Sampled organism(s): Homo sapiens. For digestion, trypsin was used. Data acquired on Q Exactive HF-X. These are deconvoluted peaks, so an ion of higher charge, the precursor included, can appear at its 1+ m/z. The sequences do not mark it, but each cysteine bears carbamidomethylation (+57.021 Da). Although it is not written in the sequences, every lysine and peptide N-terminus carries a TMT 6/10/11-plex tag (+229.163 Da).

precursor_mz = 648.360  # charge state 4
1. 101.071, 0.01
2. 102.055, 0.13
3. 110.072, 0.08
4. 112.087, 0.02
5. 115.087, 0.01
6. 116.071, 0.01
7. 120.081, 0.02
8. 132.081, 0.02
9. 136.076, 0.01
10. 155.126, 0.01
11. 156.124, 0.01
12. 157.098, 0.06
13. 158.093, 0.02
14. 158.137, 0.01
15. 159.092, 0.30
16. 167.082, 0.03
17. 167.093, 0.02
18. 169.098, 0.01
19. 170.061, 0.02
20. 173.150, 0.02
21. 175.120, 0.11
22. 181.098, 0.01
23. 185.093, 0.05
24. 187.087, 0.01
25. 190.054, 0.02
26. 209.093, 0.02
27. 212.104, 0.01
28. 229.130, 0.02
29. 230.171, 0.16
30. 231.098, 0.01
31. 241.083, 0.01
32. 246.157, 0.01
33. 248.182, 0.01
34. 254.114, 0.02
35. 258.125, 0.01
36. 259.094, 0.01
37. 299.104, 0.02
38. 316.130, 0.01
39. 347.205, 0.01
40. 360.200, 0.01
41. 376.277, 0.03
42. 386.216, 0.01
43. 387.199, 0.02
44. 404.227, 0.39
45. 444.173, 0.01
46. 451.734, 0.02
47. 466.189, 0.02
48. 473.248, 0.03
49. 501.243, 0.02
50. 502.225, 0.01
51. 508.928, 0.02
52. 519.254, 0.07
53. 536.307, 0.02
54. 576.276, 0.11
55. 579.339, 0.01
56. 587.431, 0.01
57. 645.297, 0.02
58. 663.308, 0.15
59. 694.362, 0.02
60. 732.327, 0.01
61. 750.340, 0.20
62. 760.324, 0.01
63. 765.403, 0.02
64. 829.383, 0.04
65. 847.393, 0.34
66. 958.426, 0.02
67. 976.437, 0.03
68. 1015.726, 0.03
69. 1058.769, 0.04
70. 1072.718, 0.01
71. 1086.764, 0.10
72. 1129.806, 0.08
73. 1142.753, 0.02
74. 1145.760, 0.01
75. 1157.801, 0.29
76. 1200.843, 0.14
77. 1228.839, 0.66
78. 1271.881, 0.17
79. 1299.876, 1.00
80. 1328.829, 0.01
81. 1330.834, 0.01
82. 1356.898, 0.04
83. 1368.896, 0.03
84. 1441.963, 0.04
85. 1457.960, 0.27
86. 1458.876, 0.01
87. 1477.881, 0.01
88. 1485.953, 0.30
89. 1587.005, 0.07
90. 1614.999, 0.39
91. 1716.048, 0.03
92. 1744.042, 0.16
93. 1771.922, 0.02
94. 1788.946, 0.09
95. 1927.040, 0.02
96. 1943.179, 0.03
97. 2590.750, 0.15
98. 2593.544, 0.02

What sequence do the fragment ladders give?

Precursor m/z 648.360, charge 4+, neutral mass 2589.411 Da.

y ions: C-terminus first, starting mass water plus a proton (19.018):
y1 175.120: +156.102 = R
y2 246.157: +71.037 = A
y3 347.205: +101.048 = T
y4 404.227: +57.022 = G
y5 519.254: +115.027 = possibly D
y6 576.276: +57.022 = G
y7 663.308: +87.032 = S
y8 750.340: +87.032 = S
y9 847.393: +97.053 = P
y10 976.437: +129.044 = E
Whole peptide (MH+) minus the last y ion: 1613.98 = a gap (residues unknown)

b-ion ladder, read starting at the N-terminus, from a single proton (1.007):
b1 587.431: +586.424 = K(+229.16) with the terminal +229.16
b3 1015.726: +428.295 = possibly A + K(+229.16)
b4 1086.764: +71.038 = A
b5 1157.801: +71.037 = A
b6 1228.839: +71.038 = A
b7 1299.876: +71.037 = A
b8 1485.953: +186.077 = W
b9 1614.999: +129.046 = E
b10 1744.042: +129.043 = E

Partial sequence: K(428.295 Da)AAAAWEEPSSG(115.027 Da)GTAR.

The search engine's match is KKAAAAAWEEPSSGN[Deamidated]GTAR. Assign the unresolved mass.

K[TMT6plex]A accounts for the 428.295 gap (calc. 428.295).
N[Deamidated] accounts for the 115.027 gap (calc. 115.027).
Calculated mass 2589.412 Da; observed 2589.411 Da.

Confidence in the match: 99%
Identified fragments: 175.120 -> y1 | 246.157 -> y2 | 347.205 -> y3 | 404.227 -> y4 | 519.254 -> y5 | 576.276 -> y6 | 663.308 -> y7 | 750.340 -> y8 | 847.393 -> y9 | 976.437 -> y10 | 587.431 -> b1 | 1015.726 -> b3 | 1086.764 -> b4 | 1157.801 -> b5 | 1228.839 -> b6 | 1299.876 -> b7 | 1485.953 -> b8 | 1614.999 -> b9 | 1744.042 -> b10 | 158.093 -> y1-NH3 | 229.130 -> y2-NH3 | 386.216 -> y4-H2O | 387.199 -> y4-NH3 | 501.243 -> y5-H2O | 502.225 -> y5-NH3 | 645.297 -> y7-H2O | 732.327 -> y8-H2O | 829.383 -> y9-H2O | 958.426 -> y10-H2O | 1058.769 -> a4 | 1129.806 -> a5 | 1200.843 -> a6 | 1271.881 -> a7 | 1457.960 -> a8 | 1587.005 -> a9 | 1716.048 -> a10 | 157.098 -> internal PS-CO | 167.082 -> internal PS-H2O | 185.093 -> internal PS | 231.098 -> internal EE-CO | 241.083 -> internal EE-H2O | 258.125 -> internal AW | 259.094 -> internal EE | 316.130 -> internal WE | 444.173 -> internal PSSGN[Deamidated] | 102.055 -> Imm-E | 112.087 -> Imm-R-NH3 | 159.092 -> Imm-W | 230.171 -> cleaved tag